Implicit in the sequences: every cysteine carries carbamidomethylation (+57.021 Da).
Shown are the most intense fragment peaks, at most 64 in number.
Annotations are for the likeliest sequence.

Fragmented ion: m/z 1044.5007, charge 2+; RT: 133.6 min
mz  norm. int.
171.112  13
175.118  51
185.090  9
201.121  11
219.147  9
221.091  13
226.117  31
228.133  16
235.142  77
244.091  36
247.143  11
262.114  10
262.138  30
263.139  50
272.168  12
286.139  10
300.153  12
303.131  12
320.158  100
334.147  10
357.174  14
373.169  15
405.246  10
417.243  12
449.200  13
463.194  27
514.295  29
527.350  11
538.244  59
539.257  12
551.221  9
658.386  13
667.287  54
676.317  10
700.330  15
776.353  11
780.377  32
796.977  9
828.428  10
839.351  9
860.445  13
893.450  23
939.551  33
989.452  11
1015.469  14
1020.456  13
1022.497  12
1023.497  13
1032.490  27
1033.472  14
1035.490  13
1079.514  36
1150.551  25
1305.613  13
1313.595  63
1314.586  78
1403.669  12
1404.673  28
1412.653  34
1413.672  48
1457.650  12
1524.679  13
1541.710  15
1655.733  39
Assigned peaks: 320.158 (b3), 235.142 (a2), 1313.595 (y11), 538.244 (y4), 667.287 (y5), 263.139 (b2), 1655.733 (y14), 1079.514 (y9), 244.091 (int(DQ)), 1412.653 (y12), 780.377 (y6), 262.138 (y2), 1404.673 (b13-NH3), 1150.551 (y10), 893.450 (y7), 228.133 (int(QV)), 373.169 (y3-H2O), 357.174 (int(LDQ)), 171.112 (int(GL)), 221.091 (int(YG)), 1023.497 (y8 M+1), 449.200 (int(YGLD)), 1035.490 (precursor-H2O²⁺), 300.153 (int(GEL)), 1403.669 (b13-H2O), 1022.497 (y8), 676.317 (b6), 286.139 (int(GLD))
Possible sequences:
1. VYGLDQVM(diox)AGELLEFEDK [high, 90%]
Molecular formula: C92H142N20O33S | Theoretical neutral mass: 2086.9769 Da | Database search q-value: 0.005 | Precursor neutral mass: 2086.987 Da | Residues whose order the peaks leave open: V1-Y2, D5-Q6, F15-E16, D17-K18

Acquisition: Protease for the digest: trypsin. Tandem mass spectra were obtained on Q Exactive.